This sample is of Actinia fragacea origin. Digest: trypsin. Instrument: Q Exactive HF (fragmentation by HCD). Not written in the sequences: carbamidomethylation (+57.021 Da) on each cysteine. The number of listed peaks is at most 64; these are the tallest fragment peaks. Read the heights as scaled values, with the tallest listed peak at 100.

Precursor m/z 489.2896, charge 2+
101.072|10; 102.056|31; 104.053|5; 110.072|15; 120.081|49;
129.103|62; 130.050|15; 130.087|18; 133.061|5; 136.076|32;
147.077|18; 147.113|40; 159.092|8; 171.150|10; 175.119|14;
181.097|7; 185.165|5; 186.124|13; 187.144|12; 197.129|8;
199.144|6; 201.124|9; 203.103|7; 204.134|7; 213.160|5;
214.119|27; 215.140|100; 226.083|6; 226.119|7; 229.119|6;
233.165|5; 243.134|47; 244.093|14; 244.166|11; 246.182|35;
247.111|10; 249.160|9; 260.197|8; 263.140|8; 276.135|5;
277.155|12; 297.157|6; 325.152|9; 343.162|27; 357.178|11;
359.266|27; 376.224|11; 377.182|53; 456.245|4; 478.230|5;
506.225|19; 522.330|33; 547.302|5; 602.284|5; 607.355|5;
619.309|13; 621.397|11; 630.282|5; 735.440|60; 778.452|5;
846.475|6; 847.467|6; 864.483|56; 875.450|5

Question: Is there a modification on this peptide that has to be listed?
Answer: Negative.

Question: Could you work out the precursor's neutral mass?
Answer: 976.565 Da [(m/z − 1.00728) × 2].

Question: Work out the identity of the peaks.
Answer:
y1: 147.113
y2: 246.182
y3: 359.266
y4: 522.330
y5: 621.397
y6: 735.440
y7: 864.483
b2: 243.134
b3: 357.178
b4: 456.245
b5: 619.309
y1-H2O: 129.103
y1-NH3: 130.087
y7-H2O: 846.475
b5-NH3: 602.284
a2: 215.140
int IV-CO: 185.165
int NV-CO: 186.124
int IV: 213.160
int NV: 214.119
int EN-H2O: 226.083
int EN: 244.093
int YI-CO: 249.160
int VY: 263.140
int YI: 277.155
int ENV-H2O: 325.152
int ENV: 343.162
int VYI: 376.224
int NVY: 377.182
int ENVY: 506.225
Imm-E: 102.056
Imm-Y: 136.076

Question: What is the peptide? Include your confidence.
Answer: {"IENVYIVK": "very high"}

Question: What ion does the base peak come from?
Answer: It is a2 at m/z 215.140: the first 2 residues (IE), charge 1+, minus CO.

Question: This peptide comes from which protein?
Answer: Xaa-Pro aminopeptidase 1-like (LOC116292260, A0A6P8HRT1, Actinia tenebrosa), residues 536 to 543.

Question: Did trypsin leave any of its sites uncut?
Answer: Zero.

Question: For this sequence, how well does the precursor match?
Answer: Referenced to the computed m/z of 489.2869, the error is +5.4 ppm.